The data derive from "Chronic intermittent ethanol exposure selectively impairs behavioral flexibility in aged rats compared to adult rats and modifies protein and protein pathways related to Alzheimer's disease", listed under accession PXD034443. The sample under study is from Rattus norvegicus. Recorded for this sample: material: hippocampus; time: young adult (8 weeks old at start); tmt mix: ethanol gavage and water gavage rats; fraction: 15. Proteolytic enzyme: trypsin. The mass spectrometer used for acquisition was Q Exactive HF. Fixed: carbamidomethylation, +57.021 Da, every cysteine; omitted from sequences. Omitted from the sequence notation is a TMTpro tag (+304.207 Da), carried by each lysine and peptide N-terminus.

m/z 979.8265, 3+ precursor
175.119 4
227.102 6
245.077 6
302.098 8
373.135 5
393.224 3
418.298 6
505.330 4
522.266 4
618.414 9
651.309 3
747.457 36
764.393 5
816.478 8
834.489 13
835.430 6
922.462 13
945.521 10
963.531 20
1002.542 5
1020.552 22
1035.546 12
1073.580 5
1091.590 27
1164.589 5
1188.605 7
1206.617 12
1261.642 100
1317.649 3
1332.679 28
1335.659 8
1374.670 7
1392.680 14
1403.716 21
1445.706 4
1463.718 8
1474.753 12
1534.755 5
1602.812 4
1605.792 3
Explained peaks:
- 1261.642: y11
- 747.457: b4
- 1332.679: y12
- 1091.590: b8
- 1020.552: b7
- 1403.716: y13
- 963.531: b6
- 1392.680: b11
- 834.489: b5
- 922.462: y8
- 1035.546: y9
- 1474.753: y14
- 1206.617: b9
- 945.521: b6-18
- 618.414: b3
- 1463.718: b12
- 1335.659: b10
- 816.478: b5-18
- 302.098: int N(+0.98)EG
- 1374.670: b11-18
- 1188.605: b9-18
- 227.102: int PE
- 418.298: b1
- 245.077: int N(+0.98)E
- 835.430: y7
- 373.135: int EGAN(+0.98)
- 1002.542: b7-18
- 1073.580: b8-18
- 1534.755: b13
- 1164.589: y10
- 764.393: y6
- 1602.812: y16
- 505.330: b2
- 522.266: y4
- 175.119: y1
- 1445.706: b12-18
- 1317.649: b10-18
- 651.309: y5
- 1605.792: b14
- 393.224: y3
Sequence: LSLESEGAN(+0.98)EGAAAAPELSALEEAFR
Confidence: secure, 99%
Chemical formula: C120[13C]7H202N30[15N]2O47
Precursor error: +0.0 ppm
Explained intensity: 100%
Bond coverage: 24 of 25
Source protein: Tubulin polymerization-promoting protein (Tppp, D3ZQL7)
Protein's organism: Rattus norvegicus
Order not fixed by the main ion series: A24-F25